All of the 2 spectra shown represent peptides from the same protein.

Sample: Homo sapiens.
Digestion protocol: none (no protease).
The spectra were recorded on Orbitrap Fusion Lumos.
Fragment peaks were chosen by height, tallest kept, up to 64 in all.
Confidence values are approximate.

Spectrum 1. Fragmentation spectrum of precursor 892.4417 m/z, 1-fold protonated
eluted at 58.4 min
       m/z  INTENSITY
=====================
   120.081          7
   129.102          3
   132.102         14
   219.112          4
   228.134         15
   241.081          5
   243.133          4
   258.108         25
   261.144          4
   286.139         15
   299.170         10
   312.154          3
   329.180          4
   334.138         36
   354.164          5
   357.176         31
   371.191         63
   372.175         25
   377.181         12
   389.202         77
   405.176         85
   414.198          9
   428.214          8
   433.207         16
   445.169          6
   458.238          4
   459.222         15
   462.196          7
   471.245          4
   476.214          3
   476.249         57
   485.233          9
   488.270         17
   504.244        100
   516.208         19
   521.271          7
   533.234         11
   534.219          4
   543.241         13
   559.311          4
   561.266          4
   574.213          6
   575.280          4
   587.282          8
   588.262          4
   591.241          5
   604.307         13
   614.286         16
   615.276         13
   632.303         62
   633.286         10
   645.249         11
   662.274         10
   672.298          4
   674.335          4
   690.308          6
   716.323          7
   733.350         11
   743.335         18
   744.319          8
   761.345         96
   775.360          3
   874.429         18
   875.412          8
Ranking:
- FADAVQEL: 99%
Peaks accounted for: 120.081 immonium F; 132.102 y1+; 219.112 b2+; 228.134 int. VQ; 243.133 y2-H2O+; 258.108 int. QE; 261.144 y2+; 286.139 int. DAV; 299.170 int. AVQ; 334.138 b3+; 357.176 int. VQE; 371.191 y3-H2O+; 377.181 a4+; 389.202 y3+; 405.176 b4+; 414.198 int. DAVQ; 428.214 int. AVQE; 471.245 y4-NH3+; 476.249 a5+; 488.270 y4+; 504.244 b5+; 559.311 y5+; 604.307 a6+; 614.286 b6-H2O+; 615.276 b6-NH3+; 632.303 b6+; 674.335 y6+; 733.350 a7+; 743.335 b7-H2O+; 744.319 b7-NH3+; 761.345 b7+; 874.429 prec-H2O+; 875.412 prec-NH3+

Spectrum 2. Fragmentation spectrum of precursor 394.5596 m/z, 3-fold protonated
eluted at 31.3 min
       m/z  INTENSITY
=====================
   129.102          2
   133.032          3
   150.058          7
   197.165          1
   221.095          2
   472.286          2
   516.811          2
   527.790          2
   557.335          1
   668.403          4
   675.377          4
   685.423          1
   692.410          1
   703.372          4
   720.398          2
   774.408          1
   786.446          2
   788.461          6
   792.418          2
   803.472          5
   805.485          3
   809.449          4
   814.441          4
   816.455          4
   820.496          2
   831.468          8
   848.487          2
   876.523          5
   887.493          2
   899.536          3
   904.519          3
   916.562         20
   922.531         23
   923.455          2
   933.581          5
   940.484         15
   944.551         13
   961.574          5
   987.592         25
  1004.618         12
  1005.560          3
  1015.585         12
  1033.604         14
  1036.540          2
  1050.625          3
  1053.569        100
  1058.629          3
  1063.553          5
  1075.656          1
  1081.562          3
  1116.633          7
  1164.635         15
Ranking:
- KLMRRYIAM: 99%
Peaks accounted for: 150.058 y1+; 221.095 y2+; 472.286 b7-H2O++; 516.811 b8++; 557.335 int. LMRR; 668.403 b5-NH3+; 685.423 b5+; 792.418 y6-NH3+; 809.449 y6+; 820.496 a6+; 831.468 b6-NH3+; 848.487 b6+; 923.455 y7-NH3+; 933.581 a7+; 940.484 y7+; 944.551 b7-NH3+; 961.574 b7+; 1015.585 b8-NH3+; 1036.540 y8-NH3+; 1053.569 y8+

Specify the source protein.
DNA replication licensing factor MCM7 (MCM7, P33993).

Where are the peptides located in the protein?
FADAVQEL (77-84), KLMRRYIAM (557-565).

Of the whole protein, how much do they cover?
Covered residues: 17/719 (2%).